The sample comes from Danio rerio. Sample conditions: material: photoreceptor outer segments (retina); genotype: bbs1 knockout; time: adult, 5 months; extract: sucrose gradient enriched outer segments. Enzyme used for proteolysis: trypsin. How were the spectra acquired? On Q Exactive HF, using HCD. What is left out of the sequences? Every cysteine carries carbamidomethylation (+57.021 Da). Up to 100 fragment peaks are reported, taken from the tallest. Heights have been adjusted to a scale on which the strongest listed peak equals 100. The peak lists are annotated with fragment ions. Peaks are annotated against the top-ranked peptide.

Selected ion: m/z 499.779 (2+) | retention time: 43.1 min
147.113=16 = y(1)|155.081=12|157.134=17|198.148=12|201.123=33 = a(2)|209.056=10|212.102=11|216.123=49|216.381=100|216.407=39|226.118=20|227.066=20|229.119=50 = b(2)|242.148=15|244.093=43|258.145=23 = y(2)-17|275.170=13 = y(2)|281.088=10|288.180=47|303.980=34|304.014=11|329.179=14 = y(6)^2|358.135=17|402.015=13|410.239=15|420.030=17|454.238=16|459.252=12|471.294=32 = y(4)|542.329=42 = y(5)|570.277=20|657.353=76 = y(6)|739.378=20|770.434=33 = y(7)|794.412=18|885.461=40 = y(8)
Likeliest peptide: IDLDAPVQK
Reliability: 99%
Monoisotopic mass: 997.5444 Da
Matched intensity: 38%
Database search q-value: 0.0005
Protein match: Lactamase, beta (lactb, Q503N1)
Precursor neutral mass: 997.543 Da